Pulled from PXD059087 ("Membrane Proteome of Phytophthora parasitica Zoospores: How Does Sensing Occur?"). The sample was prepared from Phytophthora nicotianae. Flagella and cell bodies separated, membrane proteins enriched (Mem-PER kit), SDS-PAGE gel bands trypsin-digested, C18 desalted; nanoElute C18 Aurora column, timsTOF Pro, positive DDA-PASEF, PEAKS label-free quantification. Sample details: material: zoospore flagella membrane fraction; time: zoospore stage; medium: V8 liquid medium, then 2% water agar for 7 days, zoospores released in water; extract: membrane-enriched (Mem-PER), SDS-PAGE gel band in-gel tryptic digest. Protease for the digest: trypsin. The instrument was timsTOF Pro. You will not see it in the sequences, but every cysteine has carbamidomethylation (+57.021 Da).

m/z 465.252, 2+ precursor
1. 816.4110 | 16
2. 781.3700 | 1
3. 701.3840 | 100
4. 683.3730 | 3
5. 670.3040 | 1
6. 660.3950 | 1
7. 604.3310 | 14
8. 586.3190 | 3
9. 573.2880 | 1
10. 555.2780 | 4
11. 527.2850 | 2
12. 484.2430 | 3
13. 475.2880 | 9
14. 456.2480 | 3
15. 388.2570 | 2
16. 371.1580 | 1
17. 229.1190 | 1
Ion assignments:
701.38: y7
816.41: y8
604.33: y6
475.29: y5
555.28: PESGLA internal
683.37: y7-H2O
456.25: precursor-H2O++
586.32: y6-H2O
484.24: PESGL internal
388.26: y4
371.16: PESG internal
229.12: b2
Top hit: LDPESGLAK
Match confidence: near certain
Calculated monoisotopic mass: 928.4866 Da
Explained intensity: 96%
Bond coverage: 5 of 8
Source protein: NADH dehydrogenase [ubiquinone] 1 beta subcomplex subunit 9 (AM587_10011975, W2MNY8)
Protein's organism: Phytophthora nicotianae
Measured neutral mass: 928.489 Da